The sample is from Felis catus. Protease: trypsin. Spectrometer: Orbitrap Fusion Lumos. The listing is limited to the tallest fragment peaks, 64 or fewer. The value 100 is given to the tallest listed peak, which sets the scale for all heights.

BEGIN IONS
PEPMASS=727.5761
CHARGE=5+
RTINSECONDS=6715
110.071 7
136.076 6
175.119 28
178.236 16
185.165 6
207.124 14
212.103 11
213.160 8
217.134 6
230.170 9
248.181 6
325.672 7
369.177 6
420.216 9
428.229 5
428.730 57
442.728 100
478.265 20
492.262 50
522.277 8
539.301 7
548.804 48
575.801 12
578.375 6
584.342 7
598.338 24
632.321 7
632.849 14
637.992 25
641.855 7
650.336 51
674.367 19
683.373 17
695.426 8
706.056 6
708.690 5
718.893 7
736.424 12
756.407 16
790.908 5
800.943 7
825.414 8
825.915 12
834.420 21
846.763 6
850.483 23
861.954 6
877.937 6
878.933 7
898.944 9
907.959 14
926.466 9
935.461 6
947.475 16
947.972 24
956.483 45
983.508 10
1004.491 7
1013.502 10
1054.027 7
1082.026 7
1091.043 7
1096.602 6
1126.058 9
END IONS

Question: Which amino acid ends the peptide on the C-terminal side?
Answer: Arginine, symbol R.

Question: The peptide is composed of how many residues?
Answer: Residue count: 29.

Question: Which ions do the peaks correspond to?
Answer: 175.12 y1 +R, 575.80 y8(2+), 790.91 y12(2+), 834.42 y13(2+) +S, 907.96 y14(2+) +F, 956.48 y15(2+) +P, 637.99 y15(3+), 1013.50 y16(2+) +N, 1126.06 y19(2+) +AGP, 846.76 y22(3+) +VST, 522.28 b2 +[TMT6plex]-EY, 650.34 b3 +Q, 442.73 b5(2+) +PH, 983.51 b6 +V, 492.26 b6(2+), 1096.60 b7 +I, 548.80 b7(2+), 598.34 b8(2+) +V, 641.86 b9(2+) +S, 756.41 b12(2+) +TAG, 861.95 b14(2+) +PN, 825.41 y13-H2O(2+), 825.92 y13-NH3(2+), 898.94 y14-H2O(2+), 947.48 y15-H2O(2+), 947.97 y15-NH3(2+), 1004.49 y16-H2O(2+), 1082.03 y18-NH3(2+), 632.32 b3-H2O, 632.85 b9-H2O(2+), 683.37 b10-H2O(2+), 718.89 b11-H2O(2+), 185.17 int. VI-CO, 212.10 int. PN, 213.16 int. VI, 110.07 H immonium, 136.08 Y immonium, 230.17 intact tag

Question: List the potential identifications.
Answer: [TMT6plex]-EYQPHVIVSTAGPNPFSTLTDRELEEYRR [very high, 99%]

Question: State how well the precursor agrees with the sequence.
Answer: Calc. m/z 727.5758, error +0.4 ppm.

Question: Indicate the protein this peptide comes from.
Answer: Class II aldolase/adducin N-terminal domain-containing protein (ADD1, A0ABI7ZVS1), residues 580 to 608.